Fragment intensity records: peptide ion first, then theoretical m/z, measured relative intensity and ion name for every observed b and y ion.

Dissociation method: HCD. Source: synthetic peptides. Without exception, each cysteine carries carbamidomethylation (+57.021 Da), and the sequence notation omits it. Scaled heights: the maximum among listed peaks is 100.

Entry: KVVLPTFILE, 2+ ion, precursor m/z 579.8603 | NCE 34
148.060 69 y1
228.171 2 b2
261.145 100 y2
269.192 1 b5^2+
319.715 1 b6^2+
327.239 8 b3
374.229 3 y3
393.250 3 b7^2+
440.323 30 b4
449.792 3 b8^2+
506.334 1 b9^2+
521.297 1 y4
537.376 1 b5
622.345 1 y5
638.424 14 b6
719.397 8 y6
785.492 80 b7
832.482 2 y7
898.576 60 b8
1011.660 7 b9

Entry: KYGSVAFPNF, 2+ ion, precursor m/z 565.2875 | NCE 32
166.086 31 y1
280.129 23 y2
292.166 2 b2
303.666 1 b6^2+
349.187 3 b3
377.182 79 y3
425.727 2 b8^2+
436.219 3 b4
524.250 9 y4
535.287 12 b5
606.325 41 b6
753.393 100 b7
850.446 4 b8
964.489 14 b9

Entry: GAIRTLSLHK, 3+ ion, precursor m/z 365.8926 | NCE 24
129.066 9 b2
147.113 6 y1
199.132 1 y3^2+
199.629 2 b4^2+
242.150 1 b3
242.648 3 y4^2+
250.153 2 b5^2+
284.172 9 y2
299.190 1 y5^2+
306.695 1 b6^2+
350.211 1 b7^2+
397.256 6 y3
398.251 4 b4
427.764 13 y7^2+
484.306 100 y8^2+
499.299 9 b5
519.825 5 y9^2+
597.372 2 y5
612.383 3 b6
698.420 2 y6
699.415 3 b7
812.499 2 b8

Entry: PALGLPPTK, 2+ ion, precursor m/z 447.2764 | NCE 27
147.113 8 y1
169.097 84 b2
248.160 4 y2
282.181 19 b3
339.203 17 b4
345.213 8 y3
363.231 2 y7^2+
398.750 1 y8^2+
442.266 100 y4
452.287 18 b5
549.340 4 b6
555.350 8 y5
612.372 54 y6
646.392 1 b7
725.456 99 y7
747.440 3 b8
796.493 55 y8

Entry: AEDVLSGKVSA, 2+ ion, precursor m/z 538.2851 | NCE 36
177.087 14 y2
201.087 46 b2
276.155 2 y3
316.114 100 b3
404.250 7 y4
461.272 16 y5
528.266 2 b5
548.304 30 y6
615.298 1 b6
661.388 23 y7
760.456 5 y8
800.415 1 b8
875.483 7 y9
899.483 4 b9
986.515 1 b10

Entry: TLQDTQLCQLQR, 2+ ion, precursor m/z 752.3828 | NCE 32
175.119 33 y1
215.139 31 b2
303.178 31 y2
343.198 11 b3
416.262 27 y3
458.225 11 b4
523.774 1 y8^2+
544.320 35 y4
559.272 6 b5
645.317 1 y10^2+
687.331 13 b6
704.351 100 y5
800.415 7 b7
817.435 82 y6
945.493 57 y7
1046.541 64 y8
1161.568 91 y9
1289.627 51 y10

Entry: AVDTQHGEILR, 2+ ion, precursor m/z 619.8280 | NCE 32
171.113 26 b2
175.119 26 y1
286.140 22 b3
288.203 8 y2
362.709 27 y6^2+
387.187 13 b4
401.287 13 y3
426.738 5 y7^2+
476.230 1 b9^2+
477.262 28 y8^2+
515.246 3 b5
530.330 9 y4
534.775 56 y9^2+
584.309 15 y10^2+
587.351 79 y5
652.305 9 b6
709.326 4 b7
724.410 100 y6
838.369 7 b8
852.469 27 y7
951.453 6 b9
953.516 20 y8
1064.537 3 b10
1068.543 52 y9
1167.612 1 y10

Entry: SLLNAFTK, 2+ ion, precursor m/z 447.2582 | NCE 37
147.113 40 y1
201.123 77 b2
248.160 100 y2
314.207 1 b3
395.229 60 y3
466.266 47 y4
580.309 65 y5
693.393 86 y6
806.477 2 y7

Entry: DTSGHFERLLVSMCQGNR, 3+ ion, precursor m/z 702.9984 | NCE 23
175.119 14 y1
217.082 11 b2
317.640 5 y5^2+
346.183 9 y3
383.160 4 y6^2+
426.676 9 y7^2+
465.707 10 b8^2+
474.242 10 y4
476.210 11 y8^2+
498.194 17 b5
522.249 35 b9^2+
578.791 94 b10^2+
628.325 100 b11^2+
634.273 34 y5
667.345 13 y11^2+
671.841 42 b12^2+
731.866 20 y12^2+
737.361 13 b13^2+
765.313 16 y6
805.401 37 y13^2+
817.377 9 b14^2+
852.345 66 y7
873.930 17 y14^2+
902.441 12 y15^2+
945.957 27 y16^2+
951.414 29 y8
1043.490 5 b9

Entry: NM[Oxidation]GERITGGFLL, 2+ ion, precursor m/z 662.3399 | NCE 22
132.102 13 y1
245.186 44 y2
262.086 8 b2
448.150 3 b4
466.716 9 b9^2+
506.297 7 y5
540.251 98 b10^2+
596.793 100 b11^2+
607.345 6 y6
717.335 11 b6
818.383 15 b7
875.404 6 b8
932.425 14 b9
1005.573 4 y9
1079.494 79 b10
1192.578 9 b11